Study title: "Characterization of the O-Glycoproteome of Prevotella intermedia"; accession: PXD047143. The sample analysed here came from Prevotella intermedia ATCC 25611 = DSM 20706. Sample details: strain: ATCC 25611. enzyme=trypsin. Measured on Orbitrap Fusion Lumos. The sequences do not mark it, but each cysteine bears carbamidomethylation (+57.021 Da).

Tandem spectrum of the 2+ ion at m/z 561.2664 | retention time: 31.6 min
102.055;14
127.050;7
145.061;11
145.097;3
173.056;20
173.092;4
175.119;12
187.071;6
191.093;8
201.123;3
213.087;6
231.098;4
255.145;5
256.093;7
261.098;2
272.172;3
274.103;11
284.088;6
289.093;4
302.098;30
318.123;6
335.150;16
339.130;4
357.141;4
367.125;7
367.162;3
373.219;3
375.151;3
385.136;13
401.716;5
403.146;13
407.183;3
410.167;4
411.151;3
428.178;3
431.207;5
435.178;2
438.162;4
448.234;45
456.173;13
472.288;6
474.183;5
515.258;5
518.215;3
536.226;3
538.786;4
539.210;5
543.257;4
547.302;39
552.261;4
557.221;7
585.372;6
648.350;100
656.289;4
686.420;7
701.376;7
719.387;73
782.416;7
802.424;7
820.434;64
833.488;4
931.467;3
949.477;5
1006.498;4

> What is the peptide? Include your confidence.
DGETATVLCR (confidence 0.99)

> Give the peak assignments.
imm(E) at 102.055; a2 at 145.061; internal TA-28 at 145.097; b2 at 173.056; internal TA at 173.092; y1 at 175.119; internal GE at 187.071; internal TV at 201.123; internal ET-18 at 213.087; internal ET at 231.098; a3 at 274.103; b3-18 at 284.088; b3 at 302.098; y2-17 at 318.123; y2 at 335.150; a4 at 375.151; b4-18 at 385.136; y7-18^2 at 401.716; b4 at 403.146; y3-17 at 431.207; y3 at 448.234; b5-18 at 456.173; b5 at 474.183; y4 at 547.302; parent-18^2 at 552.261; b6-18 at 557.221; y5 at 648.350; b7-18 at 656.289; y6-18 at 701.376; y6 at 719.387; y7-18 at 802.424; y7 at 820.434; y8-18 at 931.467; y8 at 949.477; y9 at 1006.498

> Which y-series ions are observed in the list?
y1, y2, y3, y4, y5, y6, y7, y8 and y9.